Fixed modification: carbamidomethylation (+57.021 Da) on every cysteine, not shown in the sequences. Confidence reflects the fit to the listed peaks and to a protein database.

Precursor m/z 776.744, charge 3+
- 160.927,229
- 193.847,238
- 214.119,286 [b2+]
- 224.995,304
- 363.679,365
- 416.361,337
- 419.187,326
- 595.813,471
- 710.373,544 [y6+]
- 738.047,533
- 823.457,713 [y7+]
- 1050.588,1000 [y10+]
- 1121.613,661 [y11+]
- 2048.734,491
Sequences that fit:
1. VNDEYFINVLAGGLLTDIAYK: high
Mods: none
Backbone bonds with an ion: 5 of 20
Source protein: Lipid kinase, YegS/Rv2252/BmrU family (ANACAC_03444, B0MIJ0)
Residues whose order the peaks leave open: V1-N2, D3-L10, G12-L14, T16-K21

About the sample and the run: The study covers Anaerostipes caccae and Pseudoramibacter alactolyticus. Experimental condition: material: cells; time: mid-exponential phase. The protein sample was treated with trypsin for digestion. Instrument: Q Exactive; fragmentation: HCD.